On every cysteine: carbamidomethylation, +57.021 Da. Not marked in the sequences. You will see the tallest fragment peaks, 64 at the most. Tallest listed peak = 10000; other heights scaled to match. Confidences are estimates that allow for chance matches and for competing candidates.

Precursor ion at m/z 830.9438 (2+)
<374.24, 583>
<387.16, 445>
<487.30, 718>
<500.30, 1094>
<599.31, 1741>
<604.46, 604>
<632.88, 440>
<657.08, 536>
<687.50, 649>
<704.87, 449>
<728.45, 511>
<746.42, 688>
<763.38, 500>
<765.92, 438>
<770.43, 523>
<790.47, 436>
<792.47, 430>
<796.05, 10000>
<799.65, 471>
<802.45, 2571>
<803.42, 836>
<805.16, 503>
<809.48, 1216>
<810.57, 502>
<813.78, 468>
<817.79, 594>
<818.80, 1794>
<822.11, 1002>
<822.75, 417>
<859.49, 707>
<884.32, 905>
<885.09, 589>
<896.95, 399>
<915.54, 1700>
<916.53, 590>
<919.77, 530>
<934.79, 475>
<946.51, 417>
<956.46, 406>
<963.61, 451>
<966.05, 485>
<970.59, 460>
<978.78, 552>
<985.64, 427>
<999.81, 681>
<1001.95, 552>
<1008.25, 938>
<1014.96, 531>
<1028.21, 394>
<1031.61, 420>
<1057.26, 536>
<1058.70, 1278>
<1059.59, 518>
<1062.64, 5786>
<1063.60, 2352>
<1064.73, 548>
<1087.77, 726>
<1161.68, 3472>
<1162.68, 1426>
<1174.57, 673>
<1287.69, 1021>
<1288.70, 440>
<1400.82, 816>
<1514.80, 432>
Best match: VDGDIVFIDEALLNK, probability 99%
Modified residues: none | Molecular formula: C75H121N17O25 | Monoisotopic mass: 1659.8720 Da | Share of listed intensity explained: 49% | Neutral mass: 1659.873 Da | Order not shown by the fragments: V1-D4, E10-A11
Peak labels: 374.24: y3, 487.30: y4, 687.50: y6, 802.45: y7, 915.54: y8, 1062.64: y9, 1161.68: y10, 387.16: b4, 500.30: b5, 599.31: b6, 746.42: b7, 859.49: b8, 1174.57: b11, 1287.69: b12, 1400.82: b13, 1514.80: b14, 728.45: b7-H2O, 956.46: b9-H2O, 946.51: a9, 822.11: precursor-H2O 2+, 803.42: y7 iso1, 916.53: y8 iso1, 1063.60: y9 iso1, 1162.68: y10 iso1, 1288.70: b12 iso1

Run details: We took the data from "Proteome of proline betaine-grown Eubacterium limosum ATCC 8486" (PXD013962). organism=Eubacterium limosum. Sample conditions: strain: ATCC 8486; material: cells; medium: defined medium with 50 mM proline betaine; treatment: growth substrate proline betaine. Proteins were proteolysed with trypsin. Instrument of acquisition: Orbitrap Fusion. The fragment scans are low resolution (about ±0.5 m/z).